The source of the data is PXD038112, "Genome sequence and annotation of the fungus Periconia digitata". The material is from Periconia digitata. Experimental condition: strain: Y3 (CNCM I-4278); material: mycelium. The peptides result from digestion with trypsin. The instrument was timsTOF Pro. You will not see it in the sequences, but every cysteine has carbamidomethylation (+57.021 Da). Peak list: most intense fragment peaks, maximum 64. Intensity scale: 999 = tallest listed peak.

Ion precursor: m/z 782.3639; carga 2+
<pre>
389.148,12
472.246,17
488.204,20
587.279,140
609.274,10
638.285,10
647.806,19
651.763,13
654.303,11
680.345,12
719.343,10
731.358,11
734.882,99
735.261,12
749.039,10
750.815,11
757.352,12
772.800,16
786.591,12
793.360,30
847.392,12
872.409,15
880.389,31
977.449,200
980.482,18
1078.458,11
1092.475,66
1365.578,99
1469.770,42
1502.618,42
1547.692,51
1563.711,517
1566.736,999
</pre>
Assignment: VVSWDPSPSSSSSNK
P(correct): 90%
Elemental formula: C66H102N18O26
Calculated mass: 1562.7213 Da
Mass error: -5.1 ppm
Intensity explained: 43%
Cleavages seen: 6 of 14
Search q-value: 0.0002
Protein match: Transthyretin/hydroxyisourate hydrolase domain-containing protein (PDIGIT_LOCUS7222, A0A9W4UH27)
Peaks accounted for:
- 609.274: y(6)
- 793.360: y(8)
- 880.389: y(9)
- 977.449: y(10)
- 1092.475: y(11)
- 1365.578: y(13)
- 472.246: b(4)
- 587.279: b(5)
- 1563.711: precursor